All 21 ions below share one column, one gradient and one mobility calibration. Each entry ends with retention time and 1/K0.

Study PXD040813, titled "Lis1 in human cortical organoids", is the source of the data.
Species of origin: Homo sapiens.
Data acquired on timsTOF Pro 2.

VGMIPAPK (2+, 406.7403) RT 27.0 min; 1/K0 = 0.725
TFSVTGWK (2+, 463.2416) RT 41.2 min; 1/K0 = 0.755
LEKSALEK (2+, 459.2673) RT 14.4 min; 1/K0 = 0.774
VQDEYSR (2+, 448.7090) RT 4.2 min; 1/K0 = 0.759
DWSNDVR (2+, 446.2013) RT 21.4 min; 1/K0 = 0.770
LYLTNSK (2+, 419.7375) RT 14.7 min; 1/K0 = 0.750
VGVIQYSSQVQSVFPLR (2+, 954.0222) RT 69.0 min; 1/K0 = 1.109
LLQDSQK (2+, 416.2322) RT 5.8 min; 1/K0 = 0.746
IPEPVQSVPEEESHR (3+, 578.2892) RT 29.3 min; 1/K0 = 0.796
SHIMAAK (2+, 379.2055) RT 1.2 min; 1/K0 = 0.732
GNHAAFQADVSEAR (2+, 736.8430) RT 18.7 min; 1/K0 = 0.967
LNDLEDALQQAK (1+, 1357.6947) RT 47.0 min; 1/K0 = 1.539
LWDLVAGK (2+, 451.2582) RT 49.6 min; 1/K0 = 0.756
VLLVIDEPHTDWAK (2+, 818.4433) RT 56.1 min; 1/K0 = 1.038
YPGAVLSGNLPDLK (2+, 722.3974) RT 57.7 min; 1/K0 = 0.966
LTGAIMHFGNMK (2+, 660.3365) RT 42.0 min; 1/K0 = 0.954
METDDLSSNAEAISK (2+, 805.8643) RT 36.0 min; 1/K0 = 0.996
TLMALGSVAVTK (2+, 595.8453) RT 50.3 min; 1/K0 = 0.933
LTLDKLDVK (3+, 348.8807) RT 34.9 min; 1/K0 = 0.685
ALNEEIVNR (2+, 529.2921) RT 23.8 min; 1/K0 = 0.834
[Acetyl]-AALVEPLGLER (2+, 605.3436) RT 73.8 min; 1/K0 = 0.892